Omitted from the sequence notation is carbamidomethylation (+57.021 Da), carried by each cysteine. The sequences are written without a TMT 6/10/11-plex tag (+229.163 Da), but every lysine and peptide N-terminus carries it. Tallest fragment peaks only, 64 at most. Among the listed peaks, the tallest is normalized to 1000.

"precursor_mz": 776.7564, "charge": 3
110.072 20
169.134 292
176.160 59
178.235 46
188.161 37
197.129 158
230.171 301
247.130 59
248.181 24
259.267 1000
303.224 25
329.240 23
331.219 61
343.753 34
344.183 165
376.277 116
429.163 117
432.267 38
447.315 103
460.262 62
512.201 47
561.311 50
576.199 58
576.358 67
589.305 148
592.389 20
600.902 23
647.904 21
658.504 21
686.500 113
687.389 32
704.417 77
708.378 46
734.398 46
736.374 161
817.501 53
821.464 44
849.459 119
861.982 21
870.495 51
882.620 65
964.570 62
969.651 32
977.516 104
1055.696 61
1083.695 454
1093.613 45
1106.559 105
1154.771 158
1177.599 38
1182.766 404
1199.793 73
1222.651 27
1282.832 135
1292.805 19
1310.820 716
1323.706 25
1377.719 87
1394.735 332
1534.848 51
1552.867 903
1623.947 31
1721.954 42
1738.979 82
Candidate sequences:
#1 VKPVSNVQPTDDM(ox)VPVE | confident
Modifications: oxidation on M13 | Chemical formula: C96[13C]8H172N22[15N]2O33S | Calculated mass: 2327.2448 Da | Mass error: +1.1 ppm | Bonds covered: 11 of 16 | Protein's organism: Bacillus subtilis | Residues the ladder does not order: P3-V4, P9-D11, M13-V14, V16-E17
Peak assignments:
110.072 20 ?
169.134 292 ?
176.160 59 ?
178.235 46 ?
188.161 37 ?
197.129 158 ?
230.171 301 tag ion
247.130 59 y2
248.181 24 ?
259.267 1000 ?
303.224 25 ?
329.240 23 b1
331.219 61 ?
343.753 34 b2 2+
344.183 165 y3
376.277 116 ?
429.163 117 internal-PTDD
432.267 38 ?
447.315 103 ?
460.262 62 ?
512.201 47 ?
561.311 50 ?
576.199 58 internal-PTDDM(ox)
576.358 67 ?
589.305 148 ?
592.389 20 ?
600.902 23 ?
647.904 21 ?
658.504 21 a2
686.500 113 b2
687.389 32 ?
704.417 77 ?
708.378 46 ?
734.398 46 ?
736.374 161 ?
817.501 53 ?
821.464 44 ?
849.459 119 ?
861.982 21 ?
870.495 51 ?
882.620 65 b4
964.570 62 ?
969.651 32 b5
977.516 104 ?
1055.696 61 a6
1083.695 454 b6
1093.613 45 ?
1106.559 105 ?
1154.771 158 a7
1177.599 38 ?
1182.766 404 b7
1199.793 73 ?
1222.651 27 ?
1282.832 135 a8
1292.805 19 b8-H2O
1310.820 716 b8
1323.706 25 ?
1377.719 87 ?
1394.735 332 ?
1534.848 51 ?
1552.867 903 ?
1623.947 31 b11
1721.954 42 b12-NH3
1738.979 82 b12
Probably co-isolated: TEEFLQEAK/2 at m/z 776.94, with y1 376.277, y2 447.315, b2 460.262, y3 576.358, b3 589.305, y4 704.417, b4 736.374, y5 817.501, b5 849.459, y6 964.570, b6 977.516, y7 1093.613, b7 1106.559, b8 1177.599, y8 1222.651

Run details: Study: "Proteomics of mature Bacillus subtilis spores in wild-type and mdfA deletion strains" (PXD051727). organism=Bacillus subtilis PY79. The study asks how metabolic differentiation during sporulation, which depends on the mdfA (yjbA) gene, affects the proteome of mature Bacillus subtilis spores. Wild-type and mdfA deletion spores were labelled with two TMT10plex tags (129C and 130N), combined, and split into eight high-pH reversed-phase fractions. Sample details: strain: PY79; material: mature spores; extract: high pH reversed-phase peptide fraction; fraction: 3. Digestion protease: trypsin. Instrument used: Orbitrap Fusion.